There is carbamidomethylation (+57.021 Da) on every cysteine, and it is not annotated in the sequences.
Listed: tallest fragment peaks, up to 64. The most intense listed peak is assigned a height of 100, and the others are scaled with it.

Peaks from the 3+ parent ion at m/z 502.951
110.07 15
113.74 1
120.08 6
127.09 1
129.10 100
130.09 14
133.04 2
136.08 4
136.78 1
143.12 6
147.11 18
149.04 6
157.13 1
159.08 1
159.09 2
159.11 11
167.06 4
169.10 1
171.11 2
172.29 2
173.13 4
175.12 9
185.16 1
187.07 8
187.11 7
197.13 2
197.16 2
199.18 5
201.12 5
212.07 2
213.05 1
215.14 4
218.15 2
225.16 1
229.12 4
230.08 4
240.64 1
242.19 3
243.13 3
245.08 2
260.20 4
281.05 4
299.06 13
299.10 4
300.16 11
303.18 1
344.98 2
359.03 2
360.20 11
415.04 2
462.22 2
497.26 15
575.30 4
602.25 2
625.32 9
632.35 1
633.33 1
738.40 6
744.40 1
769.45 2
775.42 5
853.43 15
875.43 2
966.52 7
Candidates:
  LKGELLDLQHGQR [99%]
Calculated monoisotopic mass: 1505.8314 Da | Bond coverage: 9 of 12 | Observed mass: 1505.831 Da | Residues the ladder does not order: L1-K2, G3-L5
Labelled peaks: 175.12 y1, 303.18 y2, 360.20 y3, 497.26 y4, 625.32 y5, 738.40 y6, 853.43 y7, 966.52 y8, 633.33 y11^2+, 242.19 b2, 769.45 b7, 225.16 b2-NH3, 300.16 internal GEL, 110.07 Imm-H

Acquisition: Digestion enzyme: trypsin. Source instrument: Q Exactive.